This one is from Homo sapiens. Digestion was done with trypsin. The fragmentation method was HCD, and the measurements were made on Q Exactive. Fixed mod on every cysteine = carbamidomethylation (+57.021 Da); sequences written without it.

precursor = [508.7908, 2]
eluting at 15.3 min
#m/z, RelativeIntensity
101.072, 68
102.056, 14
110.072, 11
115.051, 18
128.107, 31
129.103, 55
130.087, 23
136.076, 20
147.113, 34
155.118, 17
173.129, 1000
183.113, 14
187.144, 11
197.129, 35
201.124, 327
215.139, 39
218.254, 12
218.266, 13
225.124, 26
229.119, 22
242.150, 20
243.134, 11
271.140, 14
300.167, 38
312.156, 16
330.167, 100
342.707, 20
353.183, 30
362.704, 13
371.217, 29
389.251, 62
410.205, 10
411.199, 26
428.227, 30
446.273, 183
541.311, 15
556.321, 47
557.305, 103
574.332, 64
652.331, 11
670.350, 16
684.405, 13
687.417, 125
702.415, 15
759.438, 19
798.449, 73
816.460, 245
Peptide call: TVELQGK[GG]K - 99%
Mods: a diglycine remnant of ubiquitin on K7 | Molecular formula: C43H77N13O15 | Theoretical neutral mass: 1015.5662 Da | Precursor mass error: +0.8 ppm | Intensity explained: 88% | Cleavages seen: 6 of 7 | Source protein: Ras-related protein Rab-10 (RAB10, P61026)
Assignments: a2 173.129, b2 201.124, y6 816.460, y3 446.273, y5 687.417, y4-NH3 557.305, b3 330.167, y6-H2O 798.449, imm. Q 101.072, y4 574.332, y2 389.251, y1-H2O 129.103, y4-H2O 556.321, EL-CO internal 215.139, GK[GG] internal 300.167, y1 147.113, QGK[GG] internal 428.227, EL-H2O internal 225.124, y1-NH3 130.087, VE internal 229.119, LQ internal 242.150, b3-H2O 312.156, LQGK[GG] internal 541.311, b2-H2O 183.113, imm. E 102.056, EL internal 243.134